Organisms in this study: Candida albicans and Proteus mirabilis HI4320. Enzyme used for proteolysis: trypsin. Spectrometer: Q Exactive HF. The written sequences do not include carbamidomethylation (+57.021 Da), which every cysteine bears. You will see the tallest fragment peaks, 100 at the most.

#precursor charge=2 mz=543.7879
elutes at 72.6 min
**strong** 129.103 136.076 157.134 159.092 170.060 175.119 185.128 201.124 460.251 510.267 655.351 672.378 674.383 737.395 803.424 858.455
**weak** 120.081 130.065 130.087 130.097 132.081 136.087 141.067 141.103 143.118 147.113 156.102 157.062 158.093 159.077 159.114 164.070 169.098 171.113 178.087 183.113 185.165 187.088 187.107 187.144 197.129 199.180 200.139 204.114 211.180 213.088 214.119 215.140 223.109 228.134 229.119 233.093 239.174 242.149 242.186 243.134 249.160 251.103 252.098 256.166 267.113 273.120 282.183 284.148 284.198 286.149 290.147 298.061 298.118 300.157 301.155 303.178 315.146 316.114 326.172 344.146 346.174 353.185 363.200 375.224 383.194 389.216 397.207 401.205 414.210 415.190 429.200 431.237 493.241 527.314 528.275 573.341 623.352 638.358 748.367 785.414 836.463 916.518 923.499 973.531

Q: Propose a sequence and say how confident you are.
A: DIWQLQQR (0.99)

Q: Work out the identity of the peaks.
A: 159.092 = imm(W), 201.124 = a2, 175.119 = y1, 672.378 = y5, 858.455 = y6, 655.351 = y5-17, 431.237 = y3, 158.093 = y1-17, 229.119 = b2, 303.178 = y2, 286.149 = y2-17, 414.210 = y3-17

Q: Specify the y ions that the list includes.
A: y1, y2, y3, y5 and y6.